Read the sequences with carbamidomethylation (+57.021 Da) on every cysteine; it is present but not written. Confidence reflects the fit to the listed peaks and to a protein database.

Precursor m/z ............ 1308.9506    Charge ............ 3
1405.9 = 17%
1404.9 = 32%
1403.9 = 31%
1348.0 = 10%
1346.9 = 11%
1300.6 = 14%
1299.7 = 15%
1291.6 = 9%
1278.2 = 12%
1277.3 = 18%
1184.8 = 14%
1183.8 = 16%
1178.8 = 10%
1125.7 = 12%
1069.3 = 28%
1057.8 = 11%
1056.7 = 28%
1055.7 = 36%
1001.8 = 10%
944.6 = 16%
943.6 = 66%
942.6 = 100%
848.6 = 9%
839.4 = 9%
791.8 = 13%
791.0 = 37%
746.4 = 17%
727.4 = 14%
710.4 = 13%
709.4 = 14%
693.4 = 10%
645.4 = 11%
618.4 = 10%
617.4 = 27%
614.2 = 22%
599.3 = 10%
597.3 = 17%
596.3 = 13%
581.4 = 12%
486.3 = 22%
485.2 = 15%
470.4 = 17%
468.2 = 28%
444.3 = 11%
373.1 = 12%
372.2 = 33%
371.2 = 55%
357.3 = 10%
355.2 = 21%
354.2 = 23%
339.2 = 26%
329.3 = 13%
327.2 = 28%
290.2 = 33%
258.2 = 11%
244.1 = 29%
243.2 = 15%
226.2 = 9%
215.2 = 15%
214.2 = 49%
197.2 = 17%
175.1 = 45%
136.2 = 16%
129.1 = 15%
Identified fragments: [(175.1, "y1 +R"), (290.2, "y2 +D"), (645.4, "y11^2+"), (709.4, "y12^2+ +Q"), (791.0, "y13^2+ +Y"), (848.6, "y14^2+ +D"), (1069.3, "y18^2+"), (1125.7, "y19^2+ +L"), (1277.3, "y22^2+ +GFV"), (214.2, "b2 +VN"), (327.2, "b3 +L"), (746.4, "b7-NH3"), (136.2, "Imm-Y")]
Top hit: VNLIGEHTDYNDGFVLPCAIDYQTVISCAPRDDR at M+1 (0.35) / something unlisted (0.65)

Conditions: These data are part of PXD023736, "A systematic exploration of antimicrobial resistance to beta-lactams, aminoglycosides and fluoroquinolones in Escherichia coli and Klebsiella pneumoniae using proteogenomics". Source organism: Escherichia coli. Conditions of this sample: material: cell pellet; medium: Mueller-Hinton II broth; time: overnight culture. Peptides were produced with trypsin as the protease. The instrument in this experiment was Orbitrap Fusion Lumos; ions were fragmented by HCD. Fragment masses are of low resolution, good to about 0.5 m/z.